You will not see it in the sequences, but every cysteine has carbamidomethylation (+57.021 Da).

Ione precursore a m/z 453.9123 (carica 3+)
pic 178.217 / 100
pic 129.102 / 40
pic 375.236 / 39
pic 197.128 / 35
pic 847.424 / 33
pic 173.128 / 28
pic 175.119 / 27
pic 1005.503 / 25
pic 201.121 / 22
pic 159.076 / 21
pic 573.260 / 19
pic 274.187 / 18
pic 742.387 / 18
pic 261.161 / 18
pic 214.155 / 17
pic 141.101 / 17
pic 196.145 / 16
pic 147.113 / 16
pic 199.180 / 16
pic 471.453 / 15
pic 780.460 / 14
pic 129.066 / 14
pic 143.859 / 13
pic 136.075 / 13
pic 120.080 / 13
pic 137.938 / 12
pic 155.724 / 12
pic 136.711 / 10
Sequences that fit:
1) QILSADDK(gg)TVR	firm, 99%
Mods: a diglycine remnant of ubiquitin on K8
Precursor error: -0.2 ppm
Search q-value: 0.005
Source protein: Serine-threonine kinase receptor-associated protein (STRAP, Q9Y3F4)
Species: Homo sapiens
Neutral mass: 1358.715 Da
Order taken from the database: Q1-L3, S4-A5, D6-K8
Peak identities:
175.119	y1
274.187	y2
375.236	y3
847.424	y6
1005.503	y8
214.155	a2

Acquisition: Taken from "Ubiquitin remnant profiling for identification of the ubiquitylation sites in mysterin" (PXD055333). The analysed material came from Homo sapiens. Conditions of this sample: strain: HEK293T; material: cells; extract: K-ε-GG ubiquitin remnant peptide enrichment. Protease for the digest: trypsin. Measured on Orbitrap Fusion Lumos (HCD).